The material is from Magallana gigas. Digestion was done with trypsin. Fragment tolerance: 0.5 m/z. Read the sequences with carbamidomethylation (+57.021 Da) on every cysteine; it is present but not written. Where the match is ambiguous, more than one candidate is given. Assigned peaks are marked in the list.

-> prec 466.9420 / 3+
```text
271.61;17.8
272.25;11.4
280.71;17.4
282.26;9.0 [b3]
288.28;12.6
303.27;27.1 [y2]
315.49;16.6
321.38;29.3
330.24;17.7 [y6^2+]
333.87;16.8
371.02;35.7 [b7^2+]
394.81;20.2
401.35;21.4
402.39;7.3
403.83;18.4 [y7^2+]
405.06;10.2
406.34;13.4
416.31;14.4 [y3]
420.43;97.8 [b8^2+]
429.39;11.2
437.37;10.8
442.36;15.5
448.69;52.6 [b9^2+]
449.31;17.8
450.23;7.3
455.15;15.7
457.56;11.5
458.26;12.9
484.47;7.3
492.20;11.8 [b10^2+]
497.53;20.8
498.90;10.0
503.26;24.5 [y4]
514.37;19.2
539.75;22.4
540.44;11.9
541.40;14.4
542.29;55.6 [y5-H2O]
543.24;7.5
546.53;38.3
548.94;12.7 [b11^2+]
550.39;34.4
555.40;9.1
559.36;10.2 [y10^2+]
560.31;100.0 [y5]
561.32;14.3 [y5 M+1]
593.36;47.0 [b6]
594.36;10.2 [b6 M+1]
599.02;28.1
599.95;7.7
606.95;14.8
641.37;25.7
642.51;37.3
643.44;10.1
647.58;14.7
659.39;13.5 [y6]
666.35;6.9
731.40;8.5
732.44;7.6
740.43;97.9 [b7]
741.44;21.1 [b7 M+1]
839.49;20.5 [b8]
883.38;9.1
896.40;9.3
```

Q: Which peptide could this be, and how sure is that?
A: APIPTLFVGSIQR, probability 99%